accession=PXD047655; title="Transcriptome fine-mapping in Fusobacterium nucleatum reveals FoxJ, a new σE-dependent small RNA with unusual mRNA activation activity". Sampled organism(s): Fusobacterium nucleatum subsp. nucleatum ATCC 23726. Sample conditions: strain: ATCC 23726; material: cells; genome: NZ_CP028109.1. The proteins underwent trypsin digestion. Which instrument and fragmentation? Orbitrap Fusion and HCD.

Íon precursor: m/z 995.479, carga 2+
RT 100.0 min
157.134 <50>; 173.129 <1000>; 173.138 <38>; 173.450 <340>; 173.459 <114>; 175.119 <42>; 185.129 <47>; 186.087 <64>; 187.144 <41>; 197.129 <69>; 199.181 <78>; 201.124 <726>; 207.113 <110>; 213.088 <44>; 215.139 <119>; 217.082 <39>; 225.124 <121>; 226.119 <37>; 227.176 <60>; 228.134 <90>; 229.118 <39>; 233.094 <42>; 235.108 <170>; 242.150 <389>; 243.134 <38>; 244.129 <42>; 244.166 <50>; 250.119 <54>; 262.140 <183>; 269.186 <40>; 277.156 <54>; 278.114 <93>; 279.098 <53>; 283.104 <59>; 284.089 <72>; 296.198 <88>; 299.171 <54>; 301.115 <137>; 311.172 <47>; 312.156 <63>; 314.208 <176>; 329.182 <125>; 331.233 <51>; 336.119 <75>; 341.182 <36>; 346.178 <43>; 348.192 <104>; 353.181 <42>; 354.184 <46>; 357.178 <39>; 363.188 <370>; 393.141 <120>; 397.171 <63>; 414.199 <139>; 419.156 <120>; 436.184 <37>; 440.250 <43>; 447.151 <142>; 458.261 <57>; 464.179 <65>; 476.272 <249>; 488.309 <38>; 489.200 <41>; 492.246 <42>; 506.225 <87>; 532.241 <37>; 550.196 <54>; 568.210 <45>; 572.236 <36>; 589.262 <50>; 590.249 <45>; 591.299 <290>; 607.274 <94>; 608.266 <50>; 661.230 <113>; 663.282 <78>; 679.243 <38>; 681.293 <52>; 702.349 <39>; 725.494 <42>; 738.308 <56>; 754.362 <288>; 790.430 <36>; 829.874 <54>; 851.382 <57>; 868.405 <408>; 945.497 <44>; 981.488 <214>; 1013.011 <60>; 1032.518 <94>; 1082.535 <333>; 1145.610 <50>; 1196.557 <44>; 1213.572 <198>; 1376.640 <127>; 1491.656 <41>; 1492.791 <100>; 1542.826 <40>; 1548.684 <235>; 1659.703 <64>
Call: SILQGDYMTLNYDITDK
Reliability: 70%
Close rivals: SLLQGDYMTLNYDITDK (confidence 30%)
Leucine and isoleucine cannot be told apart here.
Neutral mass: 1988.943 Da
Identified fragments for the first candidate:
- 173.129: a2
- 186.087: int QG
- 187.144: int TL-CO
- 197.129: int TL-H2O
- 199.181: int IL-CO
- 201.124: b2
- 215.139: int TL
- 217.082: int TD
- 227.176: int IL
- 228.134: int LN
- 229.118: int DI
- 233.094: int MT
- 242.150: int LQ
- 244.129: y2-H2O
- 250.119: int NY-CO
- 262.140: y2
- 278.114: int NY
- 279.098: int DY
- 296.198: b3-H2O
- 299.171: int LQG
- 301.115: int QGD
- 311.172: int TLN-H2O
- 314.208: b3
- 329.182: int TLN
- 336.119: int GDY
- 346.178: int MTL
- 363.188: y3
- 393.141: int NYD
- 414.199: int LQGD
- 458.261: y4-H2O
- 464.179: int QGDY
- 476.272: y4
- 492.246: int TLNY
- 506.225: int LNYD
- 591.299: y5
- 754.362: y6
- 829.874: y14-H2O^2+
- 851.382: y7-NH3
- 868.405: y7
- 981.488: y8
- 1082.535: y9
- 1196.557: y10-NH3
- 1213.572: y10
- 1376.640: y11
- 1491.656: y12
- 1548.684: y13